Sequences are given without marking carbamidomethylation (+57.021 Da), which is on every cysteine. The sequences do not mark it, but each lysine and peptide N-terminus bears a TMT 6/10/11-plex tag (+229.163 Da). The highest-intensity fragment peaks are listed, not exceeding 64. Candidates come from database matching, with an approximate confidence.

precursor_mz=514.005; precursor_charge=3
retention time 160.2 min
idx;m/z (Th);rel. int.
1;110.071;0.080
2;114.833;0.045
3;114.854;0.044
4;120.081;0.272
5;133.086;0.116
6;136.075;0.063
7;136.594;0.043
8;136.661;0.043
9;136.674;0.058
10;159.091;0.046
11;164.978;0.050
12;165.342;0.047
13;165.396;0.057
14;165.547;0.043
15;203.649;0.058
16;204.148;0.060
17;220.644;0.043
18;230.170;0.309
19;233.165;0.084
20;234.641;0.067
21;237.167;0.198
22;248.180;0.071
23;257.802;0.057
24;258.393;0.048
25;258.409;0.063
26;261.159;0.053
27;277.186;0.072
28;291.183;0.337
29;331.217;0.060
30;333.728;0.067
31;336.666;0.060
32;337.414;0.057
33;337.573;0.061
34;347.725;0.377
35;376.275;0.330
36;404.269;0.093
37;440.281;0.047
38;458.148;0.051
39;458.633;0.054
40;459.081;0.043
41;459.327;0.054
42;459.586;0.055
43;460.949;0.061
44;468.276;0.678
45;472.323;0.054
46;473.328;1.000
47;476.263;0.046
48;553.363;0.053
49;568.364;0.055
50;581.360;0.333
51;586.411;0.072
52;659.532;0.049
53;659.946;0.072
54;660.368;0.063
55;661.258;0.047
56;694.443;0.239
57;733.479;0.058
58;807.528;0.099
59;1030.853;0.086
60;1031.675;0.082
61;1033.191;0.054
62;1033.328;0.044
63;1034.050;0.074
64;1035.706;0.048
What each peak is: 110.071 immonium H; 120.081 immonium F; 230.170 tag ion; 233.165 int(LF-CO); 234.641 b2 2+; 237.167 y2 2+; 261.159 int(LF); 291.183 b3 2+; 331.217 b1; 347.725 b4 2+; 376.275 y1; 404.269 b5 2+; 440.281 a2; 468.276 b2; 473.328 y2; 553.363 a3; 581.360 b3; 586.411 y3; 694.443 b4; 733.479 y4; 807.528 b5
Sequences that fit:
- THILLFLPK | firm, 99%
PTMs: only the fixed ones
Elemental formula: C70[13C]8H128N14[15N]2O15
Bond coverage: 8 of 8
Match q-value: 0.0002
Protein: Protein disulfide-isomerase (P4hb, P09103)
Protein positions: 257-265
Precursor neutral mass: 1538.993 Da
Residues whose order the peaks leave open: none

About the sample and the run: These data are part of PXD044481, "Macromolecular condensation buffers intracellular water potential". Organism: Mus musculus. Experimental condition: material: primary lung fibroblasts; tmt channels: control, hypoosmotic, hyperosmotic, low temperature, high temperature (duplicates) mixed in one run. Protease: trypsin. The measurements used Q Exactive as the mass spectrometer and HCD for fragmentation.